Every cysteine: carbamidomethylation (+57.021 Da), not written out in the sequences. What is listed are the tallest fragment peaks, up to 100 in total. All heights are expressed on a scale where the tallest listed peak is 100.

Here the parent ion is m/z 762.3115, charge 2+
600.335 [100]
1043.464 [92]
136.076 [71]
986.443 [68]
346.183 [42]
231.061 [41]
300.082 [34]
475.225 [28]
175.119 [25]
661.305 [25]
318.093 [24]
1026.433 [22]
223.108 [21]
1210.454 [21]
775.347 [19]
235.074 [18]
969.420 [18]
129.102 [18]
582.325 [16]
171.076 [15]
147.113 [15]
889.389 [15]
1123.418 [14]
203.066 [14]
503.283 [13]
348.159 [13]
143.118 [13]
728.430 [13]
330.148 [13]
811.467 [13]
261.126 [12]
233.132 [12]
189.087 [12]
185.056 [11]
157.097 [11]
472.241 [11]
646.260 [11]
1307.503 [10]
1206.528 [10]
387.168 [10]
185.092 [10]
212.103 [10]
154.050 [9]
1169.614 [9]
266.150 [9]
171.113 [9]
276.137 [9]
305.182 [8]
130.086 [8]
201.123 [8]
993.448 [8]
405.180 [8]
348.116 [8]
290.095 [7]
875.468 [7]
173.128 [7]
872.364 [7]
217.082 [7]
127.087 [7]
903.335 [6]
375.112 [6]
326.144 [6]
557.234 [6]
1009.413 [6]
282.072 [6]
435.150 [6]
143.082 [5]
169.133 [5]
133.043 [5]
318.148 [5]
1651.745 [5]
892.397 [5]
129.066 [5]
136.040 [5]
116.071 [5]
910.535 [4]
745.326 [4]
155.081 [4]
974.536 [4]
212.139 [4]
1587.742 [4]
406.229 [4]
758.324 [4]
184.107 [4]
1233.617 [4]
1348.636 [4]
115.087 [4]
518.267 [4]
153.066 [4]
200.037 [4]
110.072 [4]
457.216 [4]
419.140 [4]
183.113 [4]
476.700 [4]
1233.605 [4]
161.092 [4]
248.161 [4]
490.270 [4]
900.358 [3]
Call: DDSYGPNNWEGNR (99%)
Formula: C63H86N20O25 | Theoretical neutral mass: 1522.6073 Da | Precursor mass error: +0.8 ppm | Matched intensity: 47% | Backbone bonds with an ion: 10 of 12 | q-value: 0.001 | Source protein: SFRICE_000445 (LOC118262710, A0A2H1WSU8) | Residues: 286-298 | Neutral mass: 1522.608 Da
Marked peaks:
| m/z | ion |
|---|---|
| 1043.464 | y(9) |
| 136.076 | imm. Y |
| 986.443 | y(8) |
| 346.183 | y(3) |
| 231.061 | b(2) |
| 300.082 | b(3)-H2O |
| 475.225 | y(4) |
| 175.119 | y(1) |
| 661.305 | y(5) |
| 318.093 | b(3) |
| 1026.433 | y(9)-NH3 |
| 775.347 | y(6) |
| 969.420 | y(8)-NH3 |
| 889.389 | y(7) |
| 203.066 | a(2) |
| 1206.528 | y(10) |
| 212.103 | int. PN |
| 405.180 | int. SYGP |
| 290.095 | a(3) |
| 872.364 | y(7)-NH3 |
| 127.087 | int. GP-CO |
| 326.144 | int. PNN |
| 155.081 | int. GP |
| 758.324 | y(6)-NH3 |
| 184.107 | int. PN-CO |
| 457.216 | y(4)-H2O |

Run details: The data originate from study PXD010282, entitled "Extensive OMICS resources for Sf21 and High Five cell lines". Species listed for the study: Spodoptera frugiperda and Trichoplusia ni. Sample details: strain: Sf21; material: cells; extract: tryptic peptides, high pH reversed-phase prefractionated; method: MaxQuant Andromeda peak list, HCD FTMS. Proteins were cut into peptides with trypsin. The software merged each recognised isotope cluster into one peak at charge 1.